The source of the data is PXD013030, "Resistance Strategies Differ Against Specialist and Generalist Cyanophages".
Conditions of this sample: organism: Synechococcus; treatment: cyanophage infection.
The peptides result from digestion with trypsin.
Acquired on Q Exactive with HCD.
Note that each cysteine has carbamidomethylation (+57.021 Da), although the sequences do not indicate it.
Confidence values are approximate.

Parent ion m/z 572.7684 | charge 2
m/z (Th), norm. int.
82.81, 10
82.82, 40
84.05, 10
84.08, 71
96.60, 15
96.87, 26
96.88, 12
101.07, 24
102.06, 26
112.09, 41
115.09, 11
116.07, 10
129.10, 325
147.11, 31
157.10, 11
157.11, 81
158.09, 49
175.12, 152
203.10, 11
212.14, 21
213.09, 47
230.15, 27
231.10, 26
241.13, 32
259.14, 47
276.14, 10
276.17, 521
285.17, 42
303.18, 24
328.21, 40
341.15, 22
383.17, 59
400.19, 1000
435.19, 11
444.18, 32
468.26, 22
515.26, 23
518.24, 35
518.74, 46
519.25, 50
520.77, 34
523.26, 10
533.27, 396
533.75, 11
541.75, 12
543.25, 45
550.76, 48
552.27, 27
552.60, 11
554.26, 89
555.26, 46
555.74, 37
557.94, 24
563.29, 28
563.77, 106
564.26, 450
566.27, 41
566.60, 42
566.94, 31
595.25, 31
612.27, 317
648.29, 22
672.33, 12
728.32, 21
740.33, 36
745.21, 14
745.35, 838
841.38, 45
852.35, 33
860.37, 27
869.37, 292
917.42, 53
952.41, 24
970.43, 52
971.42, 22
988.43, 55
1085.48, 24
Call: RQDPDQETR
Estimated confidence: probable
Chemical formula: C44H73N17O19
Precursor error: -4.0 ppm
Explained intensity: 76%
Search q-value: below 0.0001
Observed mass: 1143.522 Da
Order taken from the database: none
Peak identities: imm. E-H2O (84.05), imm. Q (101.07), imm. E (102.06), imm. R-NH3 (112.09), y1-H2O (157.11), y1-NH3 (158.09), y1 (175.12), internal ET-CO (203.10), internal DP (213.09), internal ET (231.10), y2-NH3 (259.14), y2 (276.17), b2 (285.17), internal QDP (341.15), b3-NH3 (383.17), b3 (400.19), b7++ (435.19), y4-H2O (515.26), y4 (533.27), prec-H2O++ (563.77), prec-NH3++ (564.26), b5-NH3 (595.25), b5 (612.27), y5 (648.29), y6-NH3 (728.32), b6 (740.33), y6 (745.35), a7 (841.38), b7-NH3 (852.35), y7 (860.37), b7 (869.37), b8-H2O (952.41), b8 (970.43), y8 (988.43)